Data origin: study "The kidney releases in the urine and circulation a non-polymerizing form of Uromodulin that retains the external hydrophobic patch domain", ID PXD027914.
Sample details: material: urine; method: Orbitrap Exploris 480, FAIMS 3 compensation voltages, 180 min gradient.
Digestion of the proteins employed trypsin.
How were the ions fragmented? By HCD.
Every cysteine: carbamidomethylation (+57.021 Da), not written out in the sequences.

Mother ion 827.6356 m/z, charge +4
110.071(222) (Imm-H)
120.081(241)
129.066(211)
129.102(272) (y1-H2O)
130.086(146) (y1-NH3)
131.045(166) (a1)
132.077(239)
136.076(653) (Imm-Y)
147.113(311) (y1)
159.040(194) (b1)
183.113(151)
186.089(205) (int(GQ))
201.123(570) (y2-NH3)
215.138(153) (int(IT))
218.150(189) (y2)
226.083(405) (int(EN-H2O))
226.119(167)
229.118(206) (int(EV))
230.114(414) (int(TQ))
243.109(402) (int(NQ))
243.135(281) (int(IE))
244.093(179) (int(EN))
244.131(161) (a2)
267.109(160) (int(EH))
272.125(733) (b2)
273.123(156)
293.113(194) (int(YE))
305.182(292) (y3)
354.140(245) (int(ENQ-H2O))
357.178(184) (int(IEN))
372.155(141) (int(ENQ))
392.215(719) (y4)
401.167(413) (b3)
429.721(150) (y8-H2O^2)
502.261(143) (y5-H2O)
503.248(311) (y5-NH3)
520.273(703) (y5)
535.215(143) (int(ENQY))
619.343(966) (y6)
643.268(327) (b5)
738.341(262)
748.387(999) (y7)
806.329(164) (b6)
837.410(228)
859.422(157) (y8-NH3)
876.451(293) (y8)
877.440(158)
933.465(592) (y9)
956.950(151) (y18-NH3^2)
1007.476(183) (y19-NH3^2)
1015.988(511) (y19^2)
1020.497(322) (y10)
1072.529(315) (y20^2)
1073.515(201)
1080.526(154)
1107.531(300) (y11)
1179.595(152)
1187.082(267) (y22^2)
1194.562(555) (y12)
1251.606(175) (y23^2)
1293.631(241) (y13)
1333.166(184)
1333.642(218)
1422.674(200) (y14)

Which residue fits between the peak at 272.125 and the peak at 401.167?
Between the peaks lies a gap of 129.042, matching glutamate (E), for which the residue mass is 129.043.

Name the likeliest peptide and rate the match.
[Carbamyl]-DIENQYETQITQIEHEVSSSGQEVQSSAK
How sure: 0.85

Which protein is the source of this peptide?
Keratin, type I cytoskeletal 9 (KRT9, P35527), residues 340 to 368.

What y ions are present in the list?
y1, y2, y3, y4, y5, y6, y7, y8, y9, y10, y11, y12, y13, y14, y19, y20, y22 and y23.